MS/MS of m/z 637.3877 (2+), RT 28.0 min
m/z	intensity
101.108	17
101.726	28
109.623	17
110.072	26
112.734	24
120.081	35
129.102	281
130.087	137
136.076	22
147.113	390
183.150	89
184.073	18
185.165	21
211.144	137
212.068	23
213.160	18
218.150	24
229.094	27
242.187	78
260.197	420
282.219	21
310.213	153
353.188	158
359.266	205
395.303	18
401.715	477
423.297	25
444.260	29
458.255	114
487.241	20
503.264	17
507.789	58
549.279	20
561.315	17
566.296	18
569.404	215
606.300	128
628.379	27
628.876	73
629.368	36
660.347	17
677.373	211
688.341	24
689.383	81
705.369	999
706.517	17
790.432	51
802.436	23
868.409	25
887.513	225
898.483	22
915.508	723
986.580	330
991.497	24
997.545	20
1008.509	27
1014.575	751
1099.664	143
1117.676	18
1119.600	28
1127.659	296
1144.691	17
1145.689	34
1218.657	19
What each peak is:
* 147.11 = y1 +K
* 260.20 = y2 +L
* 359.27 = y3 +V
* 569.40 = y5 +PI
* 549.28 = b5
* 606.30 = b6 +G
* 705.37 = b7 +V
* 353.19 = b7^2
* 401.72 = b8^2 +P
* 915.51 = b9 +I
* 458.26 = b9^2
* 1014.58 = b10 +V
* 507.79 = b10^2
* 1127.66 = b11 +L
* 129.10 = y1-H2O
* 130.09 = y1-NH3
* 242.19 = y2-H2O
* 688.34 = b7-NH3
* 898.48 = b9-NH3
* 997.55 = b10-NH3
* 677.37 = a7
* 887.51 = a9
* 986.58 = a10
* 1099.66 = a11
* 628.38 = p-H2O^2
* 628.88 = p-NH3^2
* 183.15 = PI-CO internal
* 185.17 = IV-CO internal
* 211.14 = PI internal
* 213.16 = IV internal
* 310.21 = VPI internal
* 423.30 = PIVL internal
* 101.11 = K immonium
* 120.08 = F immonium
Best hit: RSSAFGVPIVLK
Posterior probability: 99%
Modifications: none; Elemental formula: C59H100N16O15; Precursor mass error: +4.3 ppm; Cleavages seen: 7 of 11; From protein: Walker type ATPase (MMP0593, Q6LZN1); Protein positions: 204-215; Organism: Methanococcus maripaludis; Neutral mass: 1272.761 Da; Residues whose order the peaks leave open: R1-F5

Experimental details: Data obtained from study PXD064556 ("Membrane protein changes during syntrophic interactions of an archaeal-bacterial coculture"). Species in the dataset: Nitratidesulfovibrio vulgaris str. Hildenborough and Methanococcus maripaludis S2. The digest was prepared with trypsin. Mass spectrometer Orbitrap Exploris 480, fragmentation HCD.